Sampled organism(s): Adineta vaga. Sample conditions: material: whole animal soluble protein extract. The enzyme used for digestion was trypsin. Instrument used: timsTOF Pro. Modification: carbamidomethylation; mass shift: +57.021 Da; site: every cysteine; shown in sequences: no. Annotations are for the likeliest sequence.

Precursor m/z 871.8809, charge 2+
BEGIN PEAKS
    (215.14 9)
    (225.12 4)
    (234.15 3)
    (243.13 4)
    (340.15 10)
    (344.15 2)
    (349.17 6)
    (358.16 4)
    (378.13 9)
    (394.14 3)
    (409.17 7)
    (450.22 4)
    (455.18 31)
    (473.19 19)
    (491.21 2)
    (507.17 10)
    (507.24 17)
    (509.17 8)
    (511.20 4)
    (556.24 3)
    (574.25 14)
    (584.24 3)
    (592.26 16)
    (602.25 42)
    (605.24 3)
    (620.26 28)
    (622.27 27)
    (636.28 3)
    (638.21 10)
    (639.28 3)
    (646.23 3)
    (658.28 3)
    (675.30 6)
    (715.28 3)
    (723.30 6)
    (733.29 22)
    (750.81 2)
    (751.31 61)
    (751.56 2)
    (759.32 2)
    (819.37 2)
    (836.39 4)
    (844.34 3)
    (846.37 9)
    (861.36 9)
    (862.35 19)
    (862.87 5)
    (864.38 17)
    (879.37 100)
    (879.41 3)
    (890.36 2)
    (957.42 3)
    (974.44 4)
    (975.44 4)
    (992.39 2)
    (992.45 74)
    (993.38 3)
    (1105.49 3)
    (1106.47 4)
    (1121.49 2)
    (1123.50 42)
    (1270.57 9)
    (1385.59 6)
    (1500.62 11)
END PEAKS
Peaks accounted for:
y2	234.15
y3	349.17
y4	450.22
y5	507.24
y6	622.27
y8	879.37
y10	1123.50
y11	1270.57
y12	1385.59
y13	1500.62
y13++	750.81
b2	243.13
b3	358.16
b4	473.19
b5	620.26
b6	751.31
b7	864.38
b9	1121.49
y6-NH3	605.24
y8-H2O	861.36
y8-NH3	862.35
y9-NH3	975.44
y10-H2O	1105.49
y10-NH3	1106.47
b2-H2O	225.12
b3-H2O	340.15
b4-H2O	455.18
b5-H2O	602.25
b6-H2O	733.29
b7-H2O	846.37
a2	215.14
a5	592.26
a6	723.30
a7	836.39
prec-H2O++	862.87
internal IDD	344.15
internal DDF	378.13
internal DFM	394.14
internal IDDF	491.21
internal DDFM	509.17
Proposed peptide: EIDDFMIQEDGTDSK
Assignment confidence: high, 99%
Modified residues: none | Monoisotopic mass: 1741.7353 Da | Share of listed intensity explained: 77% | Bond coverage: 11 of 14 | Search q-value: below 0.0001 | Observed mass: 1741.747 Da